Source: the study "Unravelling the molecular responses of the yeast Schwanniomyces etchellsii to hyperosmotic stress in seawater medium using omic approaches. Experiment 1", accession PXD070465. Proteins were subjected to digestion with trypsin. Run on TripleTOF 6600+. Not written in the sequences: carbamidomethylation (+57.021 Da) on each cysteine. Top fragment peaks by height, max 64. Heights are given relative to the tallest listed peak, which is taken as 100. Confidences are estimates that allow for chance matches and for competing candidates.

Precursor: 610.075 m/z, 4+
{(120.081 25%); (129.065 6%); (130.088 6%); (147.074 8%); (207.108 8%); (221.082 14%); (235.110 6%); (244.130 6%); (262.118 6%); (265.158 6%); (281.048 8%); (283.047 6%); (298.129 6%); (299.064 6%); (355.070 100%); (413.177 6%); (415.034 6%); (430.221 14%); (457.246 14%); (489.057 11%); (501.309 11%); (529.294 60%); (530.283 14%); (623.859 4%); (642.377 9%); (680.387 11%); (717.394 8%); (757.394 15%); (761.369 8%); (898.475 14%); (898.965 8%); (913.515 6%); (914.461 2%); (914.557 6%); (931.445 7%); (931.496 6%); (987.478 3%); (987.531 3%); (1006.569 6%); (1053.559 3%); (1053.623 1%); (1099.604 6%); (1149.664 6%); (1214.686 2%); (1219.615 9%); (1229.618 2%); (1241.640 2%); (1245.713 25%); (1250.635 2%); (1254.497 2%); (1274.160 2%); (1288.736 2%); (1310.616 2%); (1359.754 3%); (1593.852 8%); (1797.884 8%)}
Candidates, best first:
- RICVLDSSFNPPHLGHYALIK [90%]
Cleavages seen: 8 of 20; Neutral mass: 2436.271 Da; Order not fixed by the main ion series: R1-C3, S8-F9, P11-H13, L14-K21
Marked peaks:
{(120.081 25%) (immonium F); (129.065 6%) (unassigned); (130.088 6%) (y1-NH3); (147.074 8%) (unassigned); (207.108 8%) (unassigned); (221.082 14%) (unassigned); (235.110 6%) (unassigned); (244.130 6%) (unassigned); (262.118 6%) (unassigned); (265.158 6%) (unassigned); (281.048 8%) (unassigned); (283.047 6%) (unassigned); (298.129 6%) (unassigned); (299.064 6%) (unassigned); (355.070 100%) (unassigned); (413.177 6%) (unassigned); (415.034 6%) (unassigned); (430.221 14%) (b3); (457.246 14%) (unassigned); (489.057 11%) (unassigned); (501.309 11%) (unassigned); (529.294 60%) (b4); (530.283 14%) (unassigned); (623.859 4%) (unassigned); (642.377 9%) (b5); (680.387 11%) (y12²⁺); (717.394 8%) (unassigned); (757.394 15%) (b6); (761.369 8%) (unassigned); (898.475 14%) (y16²⁺); (898.965 8%) (unassigned); (913.515 6%) (unassigned); (914.461 2%) (unassigned); (914.557 6%) (y8); (931.445 7%) (unassigned); (931.496 6%) (unassigned); (987.478 3%) (unassigned); (987.531 3%) (unassigned); (1006.569 6%) (unassigned); (1053.559 3%) (unassigned); (1053.623 1%) (unassigned); (1099.604 6%) (unassigned); (1149.664 6%) (unassigned); (1214.686 2%) (unassigned); (1219.615 9%) (unassigned); (1229.618 2%) (unassigned); (1241.640 2%) (unassigned); (1245.713 25%) (y11); (1250.635 2%) (unassigned); (1254.497 2%) (unassigned); (1274.160 2%) (unassigned); (1288.736 2%) (unassigned); (1310.616 2%) (unassigned); (1359.754 3%) (y12); (1593.852 8%) (y14); (1797.884 8%) (unassigned)}